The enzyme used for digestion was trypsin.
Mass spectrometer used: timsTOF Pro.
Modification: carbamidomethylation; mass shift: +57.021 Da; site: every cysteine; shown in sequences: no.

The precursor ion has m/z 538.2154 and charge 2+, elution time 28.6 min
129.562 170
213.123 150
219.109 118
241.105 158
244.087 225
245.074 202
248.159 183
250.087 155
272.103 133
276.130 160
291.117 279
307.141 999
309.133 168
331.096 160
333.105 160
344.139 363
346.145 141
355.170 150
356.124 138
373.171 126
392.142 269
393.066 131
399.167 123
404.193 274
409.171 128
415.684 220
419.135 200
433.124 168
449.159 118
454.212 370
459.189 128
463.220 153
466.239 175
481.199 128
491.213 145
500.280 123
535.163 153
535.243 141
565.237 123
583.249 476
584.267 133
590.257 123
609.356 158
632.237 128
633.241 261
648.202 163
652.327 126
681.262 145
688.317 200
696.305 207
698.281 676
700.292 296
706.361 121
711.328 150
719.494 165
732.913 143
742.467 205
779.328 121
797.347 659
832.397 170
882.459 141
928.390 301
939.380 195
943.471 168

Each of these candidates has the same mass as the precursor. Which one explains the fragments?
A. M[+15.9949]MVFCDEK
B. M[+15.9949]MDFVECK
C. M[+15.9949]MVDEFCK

C fits best.

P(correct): 0.95
Ions assigned: 307.141: y(2), 346.145: int MVD, 392.142: int DEF, 454.212: y(3), 491.213: int VDEF, 565.237: y(4)-18, 583.249: y(4), 698.281: y(5), 797.347: y(6), 928.390: y(7)